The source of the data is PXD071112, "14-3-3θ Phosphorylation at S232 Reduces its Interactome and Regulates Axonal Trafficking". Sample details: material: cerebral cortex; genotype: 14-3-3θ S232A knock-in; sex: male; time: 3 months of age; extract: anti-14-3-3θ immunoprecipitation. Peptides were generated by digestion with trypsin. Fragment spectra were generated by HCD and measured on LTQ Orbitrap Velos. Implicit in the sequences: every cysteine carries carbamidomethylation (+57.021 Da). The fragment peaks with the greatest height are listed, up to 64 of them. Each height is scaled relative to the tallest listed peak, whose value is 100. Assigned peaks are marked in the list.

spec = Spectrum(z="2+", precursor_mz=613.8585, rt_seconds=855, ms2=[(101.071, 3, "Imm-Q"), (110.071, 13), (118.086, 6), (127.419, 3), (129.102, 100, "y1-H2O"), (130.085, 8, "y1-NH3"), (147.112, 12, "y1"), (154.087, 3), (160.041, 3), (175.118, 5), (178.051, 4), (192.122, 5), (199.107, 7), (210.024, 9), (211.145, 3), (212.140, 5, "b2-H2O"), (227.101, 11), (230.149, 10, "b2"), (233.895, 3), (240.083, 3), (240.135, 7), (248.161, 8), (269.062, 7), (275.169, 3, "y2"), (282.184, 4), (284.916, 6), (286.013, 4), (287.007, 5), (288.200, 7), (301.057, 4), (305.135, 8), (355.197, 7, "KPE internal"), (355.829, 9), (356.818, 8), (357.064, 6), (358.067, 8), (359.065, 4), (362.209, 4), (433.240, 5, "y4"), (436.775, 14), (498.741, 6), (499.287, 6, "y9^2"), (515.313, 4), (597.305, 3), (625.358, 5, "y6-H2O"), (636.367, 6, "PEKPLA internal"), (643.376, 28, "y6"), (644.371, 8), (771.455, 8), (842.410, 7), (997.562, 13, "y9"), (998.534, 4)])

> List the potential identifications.
- TKPEKPLASQK (high, 99%)

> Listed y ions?
y1, y2, y4, y6 and y9.

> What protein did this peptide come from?
Jouberin (Ahi1, Q8K3E5), residues 983 to 993.

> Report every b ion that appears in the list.
b2.